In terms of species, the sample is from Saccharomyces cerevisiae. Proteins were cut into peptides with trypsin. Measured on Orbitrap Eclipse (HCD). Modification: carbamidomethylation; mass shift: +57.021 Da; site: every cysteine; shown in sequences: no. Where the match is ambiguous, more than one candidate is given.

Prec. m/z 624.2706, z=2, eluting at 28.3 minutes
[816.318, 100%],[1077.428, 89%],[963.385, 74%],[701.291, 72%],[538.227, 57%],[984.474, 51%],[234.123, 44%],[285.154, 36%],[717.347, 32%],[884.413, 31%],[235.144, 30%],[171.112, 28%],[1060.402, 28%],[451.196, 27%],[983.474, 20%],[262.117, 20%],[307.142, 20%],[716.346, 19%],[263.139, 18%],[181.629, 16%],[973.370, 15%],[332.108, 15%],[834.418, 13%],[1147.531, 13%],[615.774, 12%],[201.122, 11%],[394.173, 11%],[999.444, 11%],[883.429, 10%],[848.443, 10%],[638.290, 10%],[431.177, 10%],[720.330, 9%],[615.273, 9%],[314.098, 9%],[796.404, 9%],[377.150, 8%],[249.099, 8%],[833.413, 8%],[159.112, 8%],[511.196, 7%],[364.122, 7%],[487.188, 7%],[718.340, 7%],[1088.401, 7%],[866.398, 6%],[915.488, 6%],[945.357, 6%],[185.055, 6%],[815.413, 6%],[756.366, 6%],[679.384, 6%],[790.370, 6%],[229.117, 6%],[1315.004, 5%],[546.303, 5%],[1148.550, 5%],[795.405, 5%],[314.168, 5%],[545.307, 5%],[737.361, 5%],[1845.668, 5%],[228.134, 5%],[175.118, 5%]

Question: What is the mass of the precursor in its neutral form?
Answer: Computed: 1246.527 Da. Method: (m/z − 1.00728) × 2.

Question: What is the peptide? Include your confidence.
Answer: GINFDYSGSCK, probability 99%

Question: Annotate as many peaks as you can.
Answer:
| m/z | ion |
|---|---|
| 171.112 | b2+ |
| 228.134 | int IN |
| 234.123 | int NF-CO |
| 262.117 | int NF |
| 285.154 | b3+ |
| 307.142 | y2+ |
| 377.150 | y3-NH3+ |
| 394.173 | y3+ |
| 451.196 | y4+ |
| 538.227 | y5+ |
| 701.291 | y6+ |
| 816.318 | y7+ |
| 963.385 | y8+ |
| 1060.402 | y9-NH3+ |
| 1077.428 | y9+ |

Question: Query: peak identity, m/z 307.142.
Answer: m/z 307.142, ion y2+, the last 2 residues (CK), charge 1+.

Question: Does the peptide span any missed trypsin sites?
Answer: Missed cleavages: none.

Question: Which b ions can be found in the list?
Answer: b2 and b3.

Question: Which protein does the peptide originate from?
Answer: Uncharacterized vacuolar membrane protein YNR061C (YNR061C, P53747), residues 101 to 111.